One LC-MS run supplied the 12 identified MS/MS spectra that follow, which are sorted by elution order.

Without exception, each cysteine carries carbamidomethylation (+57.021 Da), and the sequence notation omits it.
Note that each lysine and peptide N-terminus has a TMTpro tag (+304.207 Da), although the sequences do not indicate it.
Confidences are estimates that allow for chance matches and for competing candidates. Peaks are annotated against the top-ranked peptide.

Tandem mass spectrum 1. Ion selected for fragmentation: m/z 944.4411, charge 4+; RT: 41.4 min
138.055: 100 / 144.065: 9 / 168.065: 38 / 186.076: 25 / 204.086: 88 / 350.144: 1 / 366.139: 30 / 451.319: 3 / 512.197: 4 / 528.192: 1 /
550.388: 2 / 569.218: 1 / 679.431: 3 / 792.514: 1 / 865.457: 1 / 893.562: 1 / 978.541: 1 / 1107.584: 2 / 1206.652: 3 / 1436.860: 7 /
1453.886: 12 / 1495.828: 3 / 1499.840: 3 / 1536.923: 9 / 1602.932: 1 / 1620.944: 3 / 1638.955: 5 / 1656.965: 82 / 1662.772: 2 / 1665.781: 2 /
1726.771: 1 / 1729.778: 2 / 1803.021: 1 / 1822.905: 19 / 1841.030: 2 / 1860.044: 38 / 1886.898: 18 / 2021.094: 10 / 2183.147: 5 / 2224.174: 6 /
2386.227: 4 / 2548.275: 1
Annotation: 451.319 is y1 +K, 550.388 is y2 +V, 679.431 is y3 +E, 792.514 is y4 +I, 893.562 is y5 +T, 138.055 is HexNAc fragment, 144.065 is HexNAc fragment, 168.065 is HexNAc-2H2O, 186.076 is HexNAc-H2O, 204.086 is HexNAc, 366.139 is HexHexNAc, 512.197 is HexHexNAcFuc, 528.192 is Hex2HexNAc, 1453.886 is Y0, 1656.965 is Y1, 1803.021 is Y1+Fuc, 1860.044 is Y2
Call: ANATIEVK, glycosylated (about 2321 Da of glycan, composition uncertain) [0.90]

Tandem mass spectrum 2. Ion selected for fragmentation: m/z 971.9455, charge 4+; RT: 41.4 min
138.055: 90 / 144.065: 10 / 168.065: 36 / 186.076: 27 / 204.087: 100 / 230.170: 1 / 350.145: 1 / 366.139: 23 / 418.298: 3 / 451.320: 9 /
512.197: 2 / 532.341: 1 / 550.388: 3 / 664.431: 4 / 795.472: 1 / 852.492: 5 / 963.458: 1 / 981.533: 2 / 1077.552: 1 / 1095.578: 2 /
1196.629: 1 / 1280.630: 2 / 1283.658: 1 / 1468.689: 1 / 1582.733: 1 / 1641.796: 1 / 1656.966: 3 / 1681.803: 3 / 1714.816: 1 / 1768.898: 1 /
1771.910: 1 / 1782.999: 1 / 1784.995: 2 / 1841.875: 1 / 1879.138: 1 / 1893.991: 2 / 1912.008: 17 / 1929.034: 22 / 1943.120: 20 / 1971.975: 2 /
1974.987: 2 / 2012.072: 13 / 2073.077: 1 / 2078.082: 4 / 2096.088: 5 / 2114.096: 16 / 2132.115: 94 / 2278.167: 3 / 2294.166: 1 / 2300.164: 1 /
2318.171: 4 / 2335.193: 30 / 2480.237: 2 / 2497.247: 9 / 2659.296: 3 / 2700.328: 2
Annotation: 451.320 is y1 +K, 550.388 is y2 +V, 664.431 is y3 +N, 795.472 is y4 +M, 852.492 is y5 +G, 981.533 is y6 +E, 1095.578 is y7 +N, 1196.629 is y8 +T, 1283.658 is y9 +S, 418.298 is b1 +I, 532.341 is b2 +N, 1077.552 is b7, 138.055 is HexNAc fragment, 144.065 is HexNAc fragment, 168.065 is HexNAc-2H2O, 186.076 is HexNAc-H2O, 204.087 is HexNAc, 366.139 is HexHexNAc, 512.197 is HexHexNAcFuc, 1929.034 is Y0, 2132.115 is Y1, 2278.167 is Y1+Fuc, 2335.193 is Y2, 2497.247 is Y3, 2659.296 is Y4
Call: INNSTNEGMNVK with an N-glycan of about 1956 Da, composition not settled [0.90]

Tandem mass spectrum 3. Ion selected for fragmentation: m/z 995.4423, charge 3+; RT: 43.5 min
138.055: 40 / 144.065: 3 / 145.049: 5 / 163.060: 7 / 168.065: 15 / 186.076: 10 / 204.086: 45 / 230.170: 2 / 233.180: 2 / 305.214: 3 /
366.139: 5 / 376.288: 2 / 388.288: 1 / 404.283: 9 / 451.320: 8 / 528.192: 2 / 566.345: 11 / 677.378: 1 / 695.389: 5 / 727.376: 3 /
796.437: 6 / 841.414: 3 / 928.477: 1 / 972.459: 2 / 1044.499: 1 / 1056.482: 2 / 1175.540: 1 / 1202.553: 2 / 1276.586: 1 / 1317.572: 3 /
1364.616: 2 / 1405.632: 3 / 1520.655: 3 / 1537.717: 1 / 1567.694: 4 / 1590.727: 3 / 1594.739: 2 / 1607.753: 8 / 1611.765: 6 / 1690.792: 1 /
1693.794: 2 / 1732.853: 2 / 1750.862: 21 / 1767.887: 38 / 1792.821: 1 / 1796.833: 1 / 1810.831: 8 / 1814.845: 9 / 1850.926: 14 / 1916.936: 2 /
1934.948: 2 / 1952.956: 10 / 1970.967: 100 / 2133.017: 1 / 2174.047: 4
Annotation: 451.320 is y1 +K, 566.345 is y2 +D, 695.389 is y3 +E, 796.437 is y4 +T, 1364.616 is y8, 404.283 is b1 +V, 727.376 is b3 +YC, 841.414 is b4 +N, 972.459 is b5 +M, 1202.553 is b7 +TE, 1317.572 is b8 +D, 677.378 is y3-H2O, 1056.482 is b6-NH3, 376.288 is a1, 138.055 is HexNAc fragment, 144.065 is HexNAc fragment, 168.065 is HexNAc-2H2O, 186.076 is HexNAc-H2O, 204.086 is HexNAc, 366.139 is HexHexNAc, 528.192 is Hex2HexNAc, 1767.887 is Y0, 1970.967 is Y1, 2174.047 is Y2, 305.214 is intact tag
Call: VYCN[Glycan:HexNAc2Hex5]MTEDK [0.90]
Precursor error: -0.2 ppm; Share of listed intensity explained: 72%; Bonds covered: 7 of 8; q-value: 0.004; From protein: Contactin associated protein 2 (Cntnap2, A0A8I6GH02); Protein positions: 627-635

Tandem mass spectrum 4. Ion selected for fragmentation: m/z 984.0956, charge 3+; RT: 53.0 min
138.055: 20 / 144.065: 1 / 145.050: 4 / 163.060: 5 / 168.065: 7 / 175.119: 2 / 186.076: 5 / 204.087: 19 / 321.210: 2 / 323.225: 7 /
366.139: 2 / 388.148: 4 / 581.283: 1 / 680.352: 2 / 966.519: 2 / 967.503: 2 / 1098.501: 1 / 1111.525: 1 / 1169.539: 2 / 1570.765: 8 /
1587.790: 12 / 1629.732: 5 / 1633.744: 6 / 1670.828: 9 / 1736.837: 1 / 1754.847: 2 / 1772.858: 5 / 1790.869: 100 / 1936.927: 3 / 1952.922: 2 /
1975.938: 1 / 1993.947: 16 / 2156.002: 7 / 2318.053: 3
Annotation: 175.119 is y1 +R, 581.283 is y4 +GWY, 680.352 is y5 +V, 1098.501 is y9, 1169.539 is y10 +A, 138.055 is HexNAc fragment, 144.065 is HexNAc fragment, 168.065 is HexNAc-2H2O, 186.076 is HexNAc-H2O, 204.087 is HexNAc, 366.139 is HexHexNAc, 1587.790 is Y0, 1790.869 is Y1, 1936.927 is Y1+Fuc, 1993.947 is Y2, 2156.002 is Y3, 2318.053 is Y4
Call: N[Glycan:HexNAc2Hex5Fuc1]ATGMEVGWYR [0.90]
Precursor error: +0.2 ppm; Share of listed intensity explained: 76%; Bonds covered: 5 of 10; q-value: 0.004; From protein: Myelin-oligodendrocyte glycoprotein (Mog, Q63345); Protein positions: 58-68

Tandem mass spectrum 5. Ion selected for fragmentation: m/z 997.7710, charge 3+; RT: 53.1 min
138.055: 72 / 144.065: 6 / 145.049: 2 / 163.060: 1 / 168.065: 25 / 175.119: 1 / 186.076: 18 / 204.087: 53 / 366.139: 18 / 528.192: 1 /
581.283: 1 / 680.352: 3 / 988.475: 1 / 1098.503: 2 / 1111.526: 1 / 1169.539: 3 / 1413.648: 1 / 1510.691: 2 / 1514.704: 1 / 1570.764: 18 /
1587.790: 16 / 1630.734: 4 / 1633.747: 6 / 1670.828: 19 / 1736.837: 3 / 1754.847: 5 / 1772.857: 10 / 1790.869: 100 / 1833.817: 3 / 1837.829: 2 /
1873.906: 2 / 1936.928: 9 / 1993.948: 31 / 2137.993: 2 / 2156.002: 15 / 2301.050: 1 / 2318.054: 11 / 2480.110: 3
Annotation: 175.119 is y1 +R, 581.283 is y4 +GWY, 680.352 is y5 +V, 1098.503 is y9, 1169.539 is y10 +A, 138.055 is HexNAc fragment, 144.065 is HexNAc fragment, 168.065 is HexNAc-2H2O, 186.076 is HexNAc-H2O, 204.087 is HexNAc, 366.139 is HexHexNAc, 528.192 is Hex2HexNAc, 1587.790 is Y0, 1790.869 is Y1, 1936.928 is Y1+Fuc, 1993.948 is Y2, 2156.002 is Y3, 2318.054 is Y4, 2480.110 is Y5
Call: N[Glycan:HexNAc3Hex4Fuc1]ATGMEVGWYR [0.90]
Precursor error: +0.1 ppm; Share of listed intensity explained: 82%; Bonds covered: 5 of 10; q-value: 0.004; From protein: Myelin-oligodendrocyte glycoprotein (Mog, Q63345); Protein positions: 58-68

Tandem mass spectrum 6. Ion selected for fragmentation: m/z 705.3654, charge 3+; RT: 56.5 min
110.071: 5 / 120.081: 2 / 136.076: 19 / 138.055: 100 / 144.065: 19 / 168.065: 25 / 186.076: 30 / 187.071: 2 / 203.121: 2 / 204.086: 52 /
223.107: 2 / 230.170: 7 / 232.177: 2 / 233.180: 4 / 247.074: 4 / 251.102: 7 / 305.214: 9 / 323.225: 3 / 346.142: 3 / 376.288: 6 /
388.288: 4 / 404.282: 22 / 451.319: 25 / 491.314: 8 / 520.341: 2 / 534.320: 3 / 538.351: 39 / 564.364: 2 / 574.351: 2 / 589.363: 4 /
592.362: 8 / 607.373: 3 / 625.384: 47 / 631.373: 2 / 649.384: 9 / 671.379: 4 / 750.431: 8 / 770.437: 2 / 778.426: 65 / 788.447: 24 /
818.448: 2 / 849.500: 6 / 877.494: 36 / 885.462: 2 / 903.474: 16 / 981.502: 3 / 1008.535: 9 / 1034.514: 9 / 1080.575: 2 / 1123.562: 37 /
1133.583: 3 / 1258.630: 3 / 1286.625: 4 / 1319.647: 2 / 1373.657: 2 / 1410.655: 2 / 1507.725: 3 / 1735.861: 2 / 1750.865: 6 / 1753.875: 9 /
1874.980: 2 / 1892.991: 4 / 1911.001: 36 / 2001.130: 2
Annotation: 451.319 is y1 +K, 538.351 is y2 +S, 625.384 is y3 +S, 788.447 is y4 +Y, 903.474 is y5 +D, 1034.514 is y6 +M, 1133.583 is y7 +V, 1319.647 is y9 +GE, 1507.725 is y11 +ST, 404.282 is b1 +V, 491.314 is b2 +S, 592.362 is b3 +T, 649.384 is b4 +G, 778.426 is b5 +E, 877.494 is b6 +V, 1008.535 is b7 +M, 1123.562 is b8 +D, 1286.625 is b9 +Y, 1373.657 is b10 +S, 520.341 is y2-H2O, 607.373 is y3-H2O, 770.437 is y4-H2O, 885.462 is y5-H2O, 574.351 is b3-H2O, 631.373 is b4-H2O, 376.288 is a1, 564.364 is a3, 750.431 is a5, 849.500 is a6, 1258.630 is a9, 138.055 is HexNAc fragment, 144.065 is HexNAc fragment, 168.065 is HexNAc-2H2O, 186.076 is HexNAc-H2O, 204.086 is HexNAc, 1911.001 is Y0, 187.071 is internal-GE, 223.107 is internal-YS-CO, 247.074 is internal-MD, 251.102 is internal-YS, 346.142 is internal-VMD, 136.076 is immonium Y, 305.214 is intact tag
Call: VSTGEVMDYSSK + O-linked sugar of composition HexNAc1 (+203.079 Da) (site open) [0.90]

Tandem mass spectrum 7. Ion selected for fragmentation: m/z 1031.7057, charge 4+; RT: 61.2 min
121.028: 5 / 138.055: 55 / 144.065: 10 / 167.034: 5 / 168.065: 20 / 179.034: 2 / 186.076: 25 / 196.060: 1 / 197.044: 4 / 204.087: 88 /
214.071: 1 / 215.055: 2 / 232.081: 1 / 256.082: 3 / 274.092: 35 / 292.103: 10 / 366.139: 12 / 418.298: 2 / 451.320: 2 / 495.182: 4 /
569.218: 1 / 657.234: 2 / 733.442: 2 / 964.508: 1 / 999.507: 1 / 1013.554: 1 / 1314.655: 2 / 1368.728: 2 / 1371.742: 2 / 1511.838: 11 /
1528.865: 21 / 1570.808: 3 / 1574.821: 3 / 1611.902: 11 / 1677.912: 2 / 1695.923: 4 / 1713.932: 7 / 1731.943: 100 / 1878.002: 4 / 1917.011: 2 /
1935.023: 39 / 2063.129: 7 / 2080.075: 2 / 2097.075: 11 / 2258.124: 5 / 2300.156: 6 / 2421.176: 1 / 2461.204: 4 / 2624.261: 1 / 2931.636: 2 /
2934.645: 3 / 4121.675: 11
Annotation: 451.320 is y1 +K, 418.298 is b1 +L, 733.442 is b4 +SVE, 964.508 is b6 +CA, 138.055 is HexNAc fragment, 144.065 is HexNAc fragment, 168.065 is HexNAc-2H2O, 186.076 is HexNAc-H2O, 204.087 is HexNAc, 274.092 is NeuAc-H2O, 292.103 is NeuAc, 366.139 is HexHexNAc, 657.234 is HexHexNAcNeuAc, 1528.865 is Y0, 1731.943 is Y1, 1878.002 is Y1+Fuc, 1935.023 is Y2, 2097.075 is Y3, 2421.176 is Y5
Call: LSVECAN[Glycan:HexNAc6Hex4Fuc1NeuAc2]K [0.90]
Precursor error: -0.0 ppm; Share of listed intensity explained: 78%; Bonds covered: 4 of 7; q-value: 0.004; From protein: Synaptophysin (Syp, P07825); Protein positions: 47-54

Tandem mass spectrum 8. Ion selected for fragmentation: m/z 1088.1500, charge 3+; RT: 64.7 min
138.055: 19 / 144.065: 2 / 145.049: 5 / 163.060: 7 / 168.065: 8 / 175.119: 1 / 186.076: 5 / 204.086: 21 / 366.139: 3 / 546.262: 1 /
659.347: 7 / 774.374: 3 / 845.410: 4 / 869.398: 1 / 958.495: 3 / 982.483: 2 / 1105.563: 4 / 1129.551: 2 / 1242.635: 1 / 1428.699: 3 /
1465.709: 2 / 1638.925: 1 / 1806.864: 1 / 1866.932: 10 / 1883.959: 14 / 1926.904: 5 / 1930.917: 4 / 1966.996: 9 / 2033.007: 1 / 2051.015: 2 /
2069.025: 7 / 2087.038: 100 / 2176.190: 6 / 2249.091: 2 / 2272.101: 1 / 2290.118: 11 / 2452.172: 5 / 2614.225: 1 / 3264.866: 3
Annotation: 175.119 is y1 +R, 546.262 is y4 +NQE, 659.347 is y5 +I, 774.374 is y6 +D, 845.410 is y7 +A, 958.495 is y8 +L, 1105.563 is y9 +F, 1465.709 is y12 +CSI, 138.055 is HexNAc fragment, 144.065 is HexNAc fragment, 168.065 is HexNAc-2H2O, 186.076 is HexNAc-H2O, 204.086 is HexNAc, 366.139 is HexHexNAc, 1883.959 is Y0, 2087.038 is Y1, 2290.118 is Y2, 2452.172 is Y3, 2614.225 is Y4
Call: N[Glycan:HexNAc2Hex6]CSIFLADINQER [0.90]
Precursor error: -0.2 ppm; Share of listed intensity explained: 75%; Bonds covered: 8 of 12; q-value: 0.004; From protein: Palmitoyl-protein thioesterase 1 (Ppt1, P45479); Protein positions: 197-209

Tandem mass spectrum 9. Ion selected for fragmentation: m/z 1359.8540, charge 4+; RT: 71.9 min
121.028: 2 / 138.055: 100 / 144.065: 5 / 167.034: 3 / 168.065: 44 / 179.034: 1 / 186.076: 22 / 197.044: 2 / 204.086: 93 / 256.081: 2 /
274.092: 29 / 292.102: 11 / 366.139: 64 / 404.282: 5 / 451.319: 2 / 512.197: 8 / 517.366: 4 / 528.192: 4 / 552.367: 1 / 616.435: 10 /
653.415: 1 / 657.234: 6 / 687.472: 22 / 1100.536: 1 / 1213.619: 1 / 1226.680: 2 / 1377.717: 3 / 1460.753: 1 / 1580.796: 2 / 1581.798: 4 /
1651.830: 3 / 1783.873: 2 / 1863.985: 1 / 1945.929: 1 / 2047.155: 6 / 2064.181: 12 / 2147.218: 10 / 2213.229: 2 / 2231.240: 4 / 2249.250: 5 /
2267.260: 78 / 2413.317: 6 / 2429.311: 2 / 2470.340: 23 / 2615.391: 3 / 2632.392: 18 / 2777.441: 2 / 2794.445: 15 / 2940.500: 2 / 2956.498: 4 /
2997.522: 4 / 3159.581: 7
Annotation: 451.319 is y1 +K, 552.367 is y2 +T, 653.415 is y3 +T, 1377.717 is y10, 404.282 is b1 +V, 517.366 is b2 +L, 616.435 is b3 +V, 687.472 is b4 +A, 138.055 is HexNAc fragment, 144.065 is HexNAc fragment, 168.065 is HexNAc-2H2O, 186.076 is HexNAc-H2O, 204.086 is HexNAc, 274.092 is NeuAc-H2O, 292.102 is NeuAc, 366.139 is HexHexNAc, 512.197 is HexHexNAcFuc, 528.192 is Hex2HexNAc, 657.234 is HexHexNAcNeuAc, 2064.181 is Y0, 2267.260 is Y1, 2413.317 is Y1+Fuc, 2470.340 is Y2, 2632.392 is Y3, 2794.445 is Y4, 2956.498 is Y5
Call: VLVAPPSEEAN[Glycan:HexNAc6Hex7Fuc1NeuAc3]TTK [0.90]
Precursor error: +3.8 ppm; Share of listed intensity explained: 89%; Bonds covered: 7 of 13; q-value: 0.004

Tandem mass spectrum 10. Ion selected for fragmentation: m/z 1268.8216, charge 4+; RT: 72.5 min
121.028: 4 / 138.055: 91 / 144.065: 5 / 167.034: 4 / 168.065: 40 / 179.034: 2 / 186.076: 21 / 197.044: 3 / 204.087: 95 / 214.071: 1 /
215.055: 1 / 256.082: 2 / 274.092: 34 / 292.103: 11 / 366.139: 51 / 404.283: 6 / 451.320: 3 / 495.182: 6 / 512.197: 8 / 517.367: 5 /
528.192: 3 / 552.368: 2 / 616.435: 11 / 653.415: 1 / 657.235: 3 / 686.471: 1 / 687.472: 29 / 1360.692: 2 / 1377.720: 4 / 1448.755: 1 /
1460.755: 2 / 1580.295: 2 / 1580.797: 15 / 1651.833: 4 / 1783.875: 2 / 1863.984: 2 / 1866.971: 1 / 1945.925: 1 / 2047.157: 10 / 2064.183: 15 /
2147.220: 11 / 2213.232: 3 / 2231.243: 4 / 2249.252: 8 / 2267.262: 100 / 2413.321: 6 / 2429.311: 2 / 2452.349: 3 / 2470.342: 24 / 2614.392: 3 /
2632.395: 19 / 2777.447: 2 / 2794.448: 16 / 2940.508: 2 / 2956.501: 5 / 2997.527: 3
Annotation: 451.320 is y1 +K, 552.368 is y2 +T, 653.415 is y3 +T, 1377.720 is y10, 1448.755 is y11 +A, 404.283 is b1 +V, 517.367 is b2 +L, 616.435 is b3 +V, 687.472 is b4 +A, 1360.692 is y10-NH3, 138.055 is HexNAc fragment, 144.065 is HexNAc fragment, 168.065 is HexNAc-2H2O, 186.076 is HexNAc-H2O, 204.087 is HexNAc, 274.092 is NeuAc-H2O, 292.103 is NeuAc, 366.139 is HexHexNAc, 512.197 is HexHexNAcFuc, 528.192 is Hex2HexNAc, 657.235 is HexHexNAcNeuAc, 2064.183 is Y0, 2267.262 is Y1, 2413.321 is Y1+Fuc, 2470.342 is Y2, 2632.395 is Y3, 2794.448 is Y4, 2956.501 is Y5
Call: VLVAPPSEEAN[Glycan:HexNAc5Hex6Fuc1NeuAc3]TTK at M+1 [0.90]
Share of listed intensity explained: 86%; Bonds covered: 7 of 13; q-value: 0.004

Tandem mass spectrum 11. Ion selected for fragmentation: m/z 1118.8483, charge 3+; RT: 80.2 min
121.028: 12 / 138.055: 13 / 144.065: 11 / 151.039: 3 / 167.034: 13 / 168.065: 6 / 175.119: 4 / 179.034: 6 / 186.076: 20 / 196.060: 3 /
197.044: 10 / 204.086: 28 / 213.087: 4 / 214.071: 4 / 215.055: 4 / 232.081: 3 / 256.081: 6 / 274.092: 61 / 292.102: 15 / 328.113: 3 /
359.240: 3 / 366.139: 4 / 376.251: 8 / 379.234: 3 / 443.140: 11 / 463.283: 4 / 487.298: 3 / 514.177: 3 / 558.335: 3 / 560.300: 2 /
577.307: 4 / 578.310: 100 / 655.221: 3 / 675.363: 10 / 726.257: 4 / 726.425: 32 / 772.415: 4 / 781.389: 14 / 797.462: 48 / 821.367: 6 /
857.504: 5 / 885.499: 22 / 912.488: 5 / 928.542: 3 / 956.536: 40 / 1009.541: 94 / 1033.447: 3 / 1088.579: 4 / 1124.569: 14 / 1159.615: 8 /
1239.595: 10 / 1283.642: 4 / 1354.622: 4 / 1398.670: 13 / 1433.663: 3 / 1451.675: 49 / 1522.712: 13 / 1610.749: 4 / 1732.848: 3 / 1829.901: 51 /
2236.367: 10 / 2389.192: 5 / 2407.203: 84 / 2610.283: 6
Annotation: 175.119 is y1 +R, 359.240 is y3 +LA, 487.298 is y4 +Q, 558.335 is y5 +A, 726.425 is y7 +PA, 797.462 is y8 +A, 912.488 is y9 +D, 1009.541 is y10 +P, 1124.569 is y11 +D, 1239.595 is y12 +D, 1354.622 is y13 +D, 1451.675 is y14 +P, 1522.712 is y15 +A, 1732.848 is y17 +PL, 1829.901 is y18 +P, 376.251 is b1 +A, 463.283 is b2 +S, 578.310 is b3 +D, 675.363 is b4 +P, 772.415 is b5 +P, 885.499 is b6 +L, 956.536 is b7 +A, 1283.642 is b10 +PDD, 1398.670 is b11 +D, 1610.749 is b13 +PD, 1433.663 is y14-H2O, 560.300 is b3-H2O, 857.504 is a6, 928.542 is a7, 138.055 is HexNAc fragment, 144.065 is HexNAc fragment, 168.065 is HexNAc-2H2O, 186.076 is HexNAc-H2O, 204.086 is HexNAc, 274.092 is NeuAc-H2O, 292.102 is NeuAc, 366.139 is HexHexNAc, 2407.203 is Y0, 2610.283 is Y1, 213.087 is internal-DP, 328.113 is internal-PDD, 379.234 is internal-PPLA, 443.140 is internal-PDDD, 655.221 is internal-PDDDPD
Call: AS[Glycan:O-HexNAc1Hex1NeuAc2]DPPLAPDDDPDAPAAQLAR [0.90]
Precursor error: +0.4 ppm; Share of listed intensity explained: 87%; Bonds covered: 18 of 20; From protein: ProSAAS (Pcsk1n, Q9QXU9); Protein positions: 118-138

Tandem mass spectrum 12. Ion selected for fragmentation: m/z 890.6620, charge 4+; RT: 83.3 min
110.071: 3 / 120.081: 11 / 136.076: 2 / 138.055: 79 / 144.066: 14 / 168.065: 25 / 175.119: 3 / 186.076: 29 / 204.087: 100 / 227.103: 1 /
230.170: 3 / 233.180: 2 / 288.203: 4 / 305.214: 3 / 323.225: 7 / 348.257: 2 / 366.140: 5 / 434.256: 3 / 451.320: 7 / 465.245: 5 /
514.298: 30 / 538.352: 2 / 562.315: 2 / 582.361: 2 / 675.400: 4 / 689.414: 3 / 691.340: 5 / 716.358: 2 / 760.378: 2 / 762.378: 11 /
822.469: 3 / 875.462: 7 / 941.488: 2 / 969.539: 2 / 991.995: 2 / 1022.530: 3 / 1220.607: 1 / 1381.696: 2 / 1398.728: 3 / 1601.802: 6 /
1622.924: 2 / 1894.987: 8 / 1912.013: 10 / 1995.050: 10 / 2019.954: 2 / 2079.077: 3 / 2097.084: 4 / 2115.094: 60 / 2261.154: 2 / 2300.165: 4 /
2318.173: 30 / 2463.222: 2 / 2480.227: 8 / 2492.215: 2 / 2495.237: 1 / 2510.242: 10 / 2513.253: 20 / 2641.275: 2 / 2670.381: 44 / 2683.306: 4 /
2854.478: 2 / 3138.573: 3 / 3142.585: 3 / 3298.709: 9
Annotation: 175.119 is y1 +R, 288.203 is y2 +L, 514.298 is y4 +PE, 716.358 is y6 +SD, 434.256 is b1 +E, 562.315 is b2 +Q, 675.400 is b3 +L, 822.469 is b4 +F, 969.539 is b5 +F, 1398.728 is b9, 1381.696 is b9-NH3, 138.055 is HexNAc fragment, 144.066 is HexNAc fragment, 168.065 is HexNAc-2H2O, 186.076 is HexNAc-H2O, 204.087 is HexNAc, 366.140 is HexHexNAc, 1912.013 is Y0, 2115.094 is Y1, 2261.154 is Y1+Fuc, 2318.173 is Y2, 2480.227 is Y3, 227.103 is internal-PE, 120.081 is immonium F, 305.214 is intact tag
Call: EQLFFN[Glycan:HexNAc5Hex3Fuc1]LSDPELR [0.90]
Precursor error: -0.2 ppm; Share of listed intensity explained: 67%; Bonds covered: 9 of 12; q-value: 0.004

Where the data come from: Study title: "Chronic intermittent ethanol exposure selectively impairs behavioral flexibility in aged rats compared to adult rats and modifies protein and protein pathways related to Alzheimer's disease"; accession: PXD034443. Organism of origin: Rattus norvegicus. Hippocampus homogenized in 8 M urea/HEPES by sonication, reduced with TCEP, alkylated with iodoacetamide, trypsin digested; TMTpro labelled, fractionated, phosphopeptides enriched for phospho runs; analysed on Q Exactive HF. Enzymatic digestion was performed using trypsin. The mass spectrometer was Q Exactive HF.